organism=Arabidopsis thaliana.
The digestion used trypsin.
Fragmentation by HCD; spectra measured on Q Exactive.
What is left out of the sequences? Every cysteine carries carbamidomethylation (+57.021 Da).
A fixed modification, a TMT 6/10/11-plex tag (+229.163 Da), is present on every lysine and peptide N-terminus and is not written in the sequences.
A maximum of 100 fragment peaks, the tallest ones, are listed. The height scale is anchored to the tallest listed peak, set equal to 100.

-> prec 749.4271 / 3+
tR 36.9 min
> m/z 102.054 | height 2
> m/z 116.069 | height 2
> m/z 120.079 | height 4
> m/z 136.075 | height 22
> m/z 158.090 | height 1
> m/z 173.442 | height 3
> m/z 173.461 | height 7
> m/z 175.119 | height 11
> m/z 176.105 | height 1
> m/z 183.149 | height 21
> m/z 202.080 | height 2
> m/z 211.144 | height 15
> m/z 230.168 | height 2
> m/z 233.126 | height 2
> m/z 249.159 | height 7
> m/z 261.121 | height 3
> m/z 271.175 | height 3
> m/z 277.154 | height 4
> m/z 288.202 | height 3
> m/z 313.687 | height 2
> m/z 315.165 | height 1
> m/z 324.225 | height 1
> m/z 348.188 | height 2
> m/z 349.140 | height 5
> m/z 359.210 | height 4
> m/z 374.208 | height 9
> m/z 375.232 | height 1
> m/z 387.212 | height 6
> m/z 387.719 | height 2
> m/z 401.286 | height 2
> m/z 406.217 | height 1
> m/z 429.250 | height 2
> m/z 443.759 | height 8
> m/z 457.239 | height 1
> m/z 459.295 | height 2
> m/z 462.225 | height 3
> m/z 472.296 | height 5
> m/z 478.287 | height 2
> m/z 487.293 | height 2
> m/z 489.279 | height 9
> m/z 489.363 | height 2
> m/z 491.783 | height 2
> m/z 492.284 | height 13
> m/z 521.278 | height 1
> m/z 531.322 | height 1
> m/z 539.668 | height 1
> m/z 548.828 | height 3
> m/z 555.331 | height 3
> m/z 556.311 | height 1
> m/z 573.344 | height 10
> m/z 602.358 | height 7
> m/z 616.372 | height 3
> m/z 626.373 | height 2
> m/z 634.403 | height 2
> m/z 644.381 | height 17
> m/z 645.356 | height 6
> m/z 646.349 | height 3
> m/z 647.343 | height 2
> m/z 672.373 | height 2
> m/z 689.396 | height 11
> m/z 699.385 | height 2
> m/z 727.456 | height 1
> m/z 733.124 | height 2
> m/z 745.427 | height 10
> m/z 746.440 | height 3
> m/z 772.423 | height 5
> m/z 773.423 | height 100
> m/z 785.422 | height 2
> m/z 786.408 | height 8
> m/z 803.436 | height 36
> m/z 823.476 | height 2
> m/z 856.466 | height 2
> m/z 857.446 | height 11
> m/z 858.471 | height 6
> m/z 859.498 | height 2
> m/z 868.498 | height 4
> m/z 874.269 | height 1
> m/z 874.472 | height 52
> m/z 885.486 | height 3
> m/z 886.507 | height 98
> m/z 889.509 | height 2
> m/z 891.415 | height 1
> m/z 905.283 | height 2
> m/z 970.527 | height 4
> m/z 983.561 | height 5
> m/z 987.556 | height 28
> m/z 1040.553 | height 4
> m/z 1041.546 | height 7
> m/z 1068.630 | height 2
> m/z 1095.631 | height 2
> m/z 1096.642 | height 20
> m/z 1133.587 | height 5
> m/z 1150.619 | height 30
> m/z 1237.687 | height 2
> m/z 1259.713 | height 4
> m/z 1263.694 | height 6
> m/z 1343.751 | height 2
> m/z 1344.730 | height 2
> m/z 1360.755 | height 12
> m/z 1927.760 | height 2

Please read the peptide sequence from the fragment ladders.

Precursor: m/z 749.4271; charge: 3+; neutral mass: 2245.259 Da.

We read the y series from the C-terminus, starting from water plus a proton (19.018):
y1 175.119: +156.101 = R
y2 288.202: +113.083 = L/I
y3 375.232: +87.030 = S
y4 489.279: +114.047 = N
y5 602.358: +113.079 = L/I
y6 689.396: +87.038 = S
y7 803.436: +114.040 = N
y8 874.472: +71.036 = A
y9 987.556: +113.084 = L/I
y10 1150.619: +163.063 = Y
y11 1263.694: +113.075 = L/I
y12 1360.755: +97.061 = P
How far from the last y ion to MH+? 885.51 = unidentified residues

b series from the N-terminal end, starting value H+ (1.007):
b1 359.210: +358.203 = E with the terminal +229.16
b2 472.296: +113.086 = L/I
b3 573.344: +101.048 = T
b4 644.381: +71.037 = A
b5 773.423: +129.042 = E
b6 886.507: +113.084 = L/I
b7 983.561: +97.054 = P
b8 1096.642: +113.081 = L/I
b9 1259.713: +163.071 = Y

Peptide matched to the spectrum: EITAELPIYLANSLNSLR, computed mass 2245.252 Da. The masses do not tell L from I, so that choice is not read from the ladders.

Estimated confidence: very strong
Annotation: 175.119 y1 +R; 288.202 y2 +L; 375.232 y3 +S; 489.279 y4 +N; 602.358 y5 +L; 689.396 y6 +S; 803.436 y7 +N; 874.472 y8 +A; 987.556 y9 +L; 1150.619 y10 +Y; 1263.694 y11 +I; 1360.755 y12 +P; 359.210 b1 +E; 472.296 b2 +I; 573.344 b3 +T; 644.381 b4 +A; 773.423 b5 +E; 886.507 b6 +L; 983.561 b7 +P; 1096.642 b8 +I; 1259.713 b9 +Y; 158.090 y1-NH3; 271.175 y2-NH3; 672.373 y6-NH3; 785.422 y7-H2O; 786.408 y7-NH3; 856.466 y8-H2O; 857.446 y8-NH3; 970.527 y9-NH3; 1133.587 y10-NH3; 555.331 b3-H2O; 626.373 b4-H2O; 868.498 b6-H2O; 745.427 a5; 183.149 int(LP-CO); 202.080 int(NS); 211.144 int(LP); 249.159 int(IY-CO); 277.154 int(IY); 315.165 int(NSL); 324.225 int(LPI); 348.188 int(YLA); 374.208 int(PIY); 487.293 int(LPIY); 102.054 imm E; 136.075 imm Y; 230.168 whole tag